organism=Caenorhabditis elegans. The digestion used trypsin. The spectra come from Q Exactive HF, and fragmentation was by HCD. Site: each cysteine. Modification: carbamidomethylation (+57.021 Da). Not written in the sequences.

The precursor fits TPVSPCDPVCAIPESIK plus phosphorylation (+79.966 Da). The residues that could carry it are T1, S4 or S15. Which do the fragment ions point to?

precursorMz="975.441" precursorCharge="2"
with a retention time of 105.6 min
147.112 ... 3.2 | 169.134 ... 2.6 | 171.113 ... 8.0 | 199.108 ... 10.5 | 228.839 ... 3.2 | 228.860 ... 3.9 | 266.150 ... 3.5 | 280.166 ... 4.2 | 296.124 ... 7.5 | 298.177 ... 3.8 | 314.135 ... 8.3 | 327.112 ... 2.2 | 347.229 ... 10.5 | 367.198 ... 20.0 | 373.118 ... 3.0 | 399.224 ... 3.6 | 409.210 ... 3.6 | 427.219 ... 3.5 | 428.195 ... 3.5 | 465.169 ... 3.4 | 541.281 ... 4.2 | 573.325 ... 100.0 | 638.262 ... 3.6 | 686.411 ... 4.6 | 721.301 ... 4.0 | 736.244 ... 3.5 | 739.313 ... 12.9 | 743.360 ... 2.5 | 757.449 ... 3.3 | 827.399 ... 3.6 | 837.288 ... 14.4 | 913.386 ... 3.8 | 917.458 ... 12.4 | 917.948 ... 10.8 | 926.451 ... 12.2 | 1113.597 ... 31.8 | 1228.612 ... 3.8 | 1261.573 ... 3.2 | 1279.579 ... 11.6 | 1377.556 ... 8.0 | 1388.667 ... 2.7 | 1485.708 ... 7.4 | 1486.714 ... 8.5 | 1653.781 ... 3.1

The modification is assigned to S4: TPVS[+79.9663]PCDPVCAIPESIK. What is seen for b2 at 199.108 and b3 at 298.177 fits S4 and does not fit T1. y5 at 573.325, b7 at 837.288 and y10 at 1113.597 can be explained by S4 but not by S15.

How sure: 0.99
Interpreted peaks: 147.112 y1; 171.113 a2; 199.108 b2; 280.166 b3-H2O; 296.124 int PES-H2O; 298.177 b3; 314.135 int PES; 347.229 y3; 367.198 b4-H3PO4; 373.118 int PCD; 427.219 int IPES; 428.195 int PVCA; 465.169 b4; 541.281 int PVCAI; 573.325 y5; 686.411 y6; 739.313 b7-H3PO4; 743.360 y13^2; 757.449 y7; 827.399 y15-H3PO4^2; 837.288 b7; 917.458 y8; 926.451 prec-H3PO4^2; 1113.597 y10; 1228.612 y11; 1279.579 b12-H3PO4; 1377.556 b12; 1388.667 y12; 1485.708 y13; 1486.714 y13 13C; 1653.781 y15-H3PO4